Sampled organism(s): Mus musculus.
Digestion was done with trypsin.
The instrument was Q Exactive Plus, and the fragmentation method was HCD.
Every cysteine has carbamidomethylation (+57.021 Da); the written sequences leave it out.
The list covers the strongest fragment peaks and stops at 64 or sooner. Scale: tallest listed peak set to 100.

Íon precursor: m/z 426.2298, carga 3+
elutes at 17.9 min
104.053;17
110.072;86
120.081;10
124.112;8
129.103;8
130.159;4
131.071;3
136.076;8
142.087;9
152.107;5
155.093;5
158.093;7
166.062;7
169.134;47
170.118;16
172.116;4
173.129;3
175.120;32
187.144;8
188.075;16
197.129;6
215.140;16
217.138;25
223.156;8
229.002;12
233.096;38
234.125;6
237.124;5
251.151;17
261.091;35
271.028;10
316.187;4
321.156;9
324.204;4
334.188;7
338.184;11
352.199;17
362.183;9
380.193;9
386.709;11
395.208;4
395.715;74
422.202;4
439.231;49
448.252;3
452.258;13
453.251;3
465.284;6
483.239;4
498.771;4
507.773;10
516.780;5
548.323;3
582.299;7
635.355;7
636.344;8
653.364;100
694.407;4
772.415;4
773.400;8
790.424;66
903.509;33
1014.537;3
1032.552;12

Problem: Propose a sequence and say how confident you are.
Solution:
#1 IMELHK[+86.0368]TYR, strong

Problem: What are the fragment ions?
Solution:
653.364	y4
110.072	H immonium
395.715	y5 2+
790.424	y5
439.231	y3
233.096	internal-ME-CO
261.091	internal-ME
903.509	y6
175.120	y1
217.138	a2
352.199	internal-HK[+86.0368]
251.151	internal-LH
104.053	M immonium
452.258	y6 2+
1032.552	y7
338.184	y2
386.709	y5-H2O 2+
507.773	y7-H2O 2+
380.193	internal-ELH
321.156	y2-NH3
362.183	internal-ELH-H2O
636.344	y4-NH3
223.156	internal-LH-CO
773.400	y5-NH3
136.076	Y immonium
635.355	y4-H2O
158.093	y1-NH3
582.299	y8 2+
465.284	internal-LHK[+86.0368]
516.780	y7 2+
772.415	y5-H2O
422.202	y3-NH3
316.187	internal-K[+86.0368]T
324.204	internal-HK[+86.0368]-CO
1014.537	y7-H2O
453.251	internal-HK[+86.0368]T

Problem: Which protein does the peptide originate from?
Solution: Band 4.1-like protein 1 (Epb41l1, Q9Z2H5), residues 254 to 262.